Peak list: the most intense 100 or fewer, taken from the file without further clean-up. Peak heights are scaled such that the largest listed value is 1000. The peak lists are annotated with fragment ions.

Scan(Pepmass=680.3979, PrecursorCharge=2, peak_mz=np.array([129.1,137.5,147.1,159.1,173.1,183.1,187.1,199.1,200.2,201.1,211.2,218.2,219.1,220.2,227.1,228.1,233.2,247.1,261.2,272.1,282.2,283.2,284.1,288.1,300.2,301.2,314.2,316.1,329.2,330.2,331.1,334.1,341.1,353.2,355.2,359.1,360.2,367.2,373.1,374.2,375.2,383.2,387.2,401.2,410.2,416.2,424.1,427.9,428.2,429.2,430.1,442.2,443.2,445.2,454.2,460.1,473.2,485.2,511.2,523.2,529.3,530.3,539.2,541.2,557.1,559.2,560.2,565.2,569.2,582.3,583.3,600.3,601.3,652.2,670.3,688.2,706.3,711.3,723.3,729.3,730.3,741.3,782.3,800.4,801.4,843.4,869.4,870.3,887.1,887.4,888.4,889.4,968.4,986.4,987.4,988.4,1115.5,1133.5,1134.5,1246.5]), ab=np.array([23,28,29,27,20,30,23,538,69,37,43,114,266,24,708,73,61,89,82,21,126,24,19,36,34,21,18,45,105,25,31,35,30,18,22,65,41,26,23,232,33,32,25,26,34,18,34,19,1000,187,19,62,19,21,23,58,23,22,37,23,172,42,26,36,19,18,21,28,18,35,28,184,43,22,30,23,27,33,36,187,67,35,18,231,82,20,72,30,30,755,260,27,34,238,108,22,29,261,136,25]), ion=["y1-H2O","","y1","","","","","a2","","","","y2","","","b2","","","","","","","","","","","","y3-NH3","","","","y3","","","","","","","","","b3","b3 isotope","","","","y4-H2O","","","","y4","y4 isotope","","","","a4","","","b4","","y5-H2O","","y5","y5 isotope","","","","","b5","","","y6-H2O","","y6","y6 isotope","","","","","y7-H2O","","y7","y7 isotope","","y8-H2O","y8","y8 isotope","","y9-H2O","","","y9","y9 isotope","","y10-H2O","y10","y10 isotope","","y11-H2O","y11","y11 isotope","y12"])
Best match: ILFVSAEATPLAK (confident)
Mods: none
Precursor error: +0.2 ppm
Intensity explained: 71%
Backbone bonds with an ion: 12 of 12
Protein's organism: Trichodesmium erythraeum
Neutral mass: 1358.781 Da
Residues the ladder does not order: none

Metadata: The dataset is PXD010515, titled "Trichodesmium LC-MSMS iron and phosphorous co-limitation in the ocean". The analysed material came from Trichodesmium erythraeum IMS101. Sample conditions: strain: IMS101. For digestion, trypsin was used. The data come from Orbitrap Fusion. The fragment scans are low resolution (about ±0.5 m/z).